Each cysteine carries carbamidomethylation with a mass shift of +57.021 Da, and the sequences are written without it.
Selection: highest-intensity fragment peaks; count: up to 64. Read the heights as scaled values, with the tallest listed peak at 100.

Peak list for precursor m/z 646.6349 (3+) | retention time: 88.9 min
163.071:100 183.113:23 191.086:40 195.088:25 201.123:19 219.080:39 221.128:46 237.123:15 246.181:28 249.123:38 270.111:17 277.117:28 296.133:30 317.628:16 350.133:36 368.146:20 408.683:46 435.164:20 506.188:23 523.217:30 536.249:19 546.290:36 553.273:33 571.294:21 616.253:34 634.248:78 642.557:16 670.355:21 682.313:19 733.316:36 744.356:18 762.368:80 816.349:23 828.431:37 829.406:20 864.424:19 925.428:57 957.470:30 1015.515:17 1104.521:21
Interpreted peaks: 163.071 -> y2; 191.086 -> a2; 219.080 -> b2; 296.133 -> int. GHT; 506.188 -> b5; 553.273 -> y6-H2O; 571.294 -> y6; 634.248 -> b6; 670.355 -> y7; 733.316 -> b7; 816.349 -> b8-H2O; 828.431 -> y9; 957.470 -> y10; 1104.521 -> y11
Candidates, best first:
- M(+15.99)ATDAQVTFESAVGHTISG, 99%
Mods: oxidation on M1 | Bond coverage: 10 of 18 | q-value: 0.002 | Species: Ramazzottius varieornatus | Measured neutral mass: 1936.883 Da | Residues the ladder does not order: M1-A2, T3-A5, S11-A12, G14-I17, S18-G19

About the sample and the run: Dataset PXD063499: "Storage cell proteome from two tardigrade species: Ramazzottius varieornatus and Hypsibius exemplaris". The study covers Ramazzottius varieornatus and Hypsibius exemplaris. Conditions of this sample: material: storage cells; treatment: starved 48 h. Enzyme: trypsin. Fragment spectra were generated by HCD and measured on Orbitrap Exploris 480.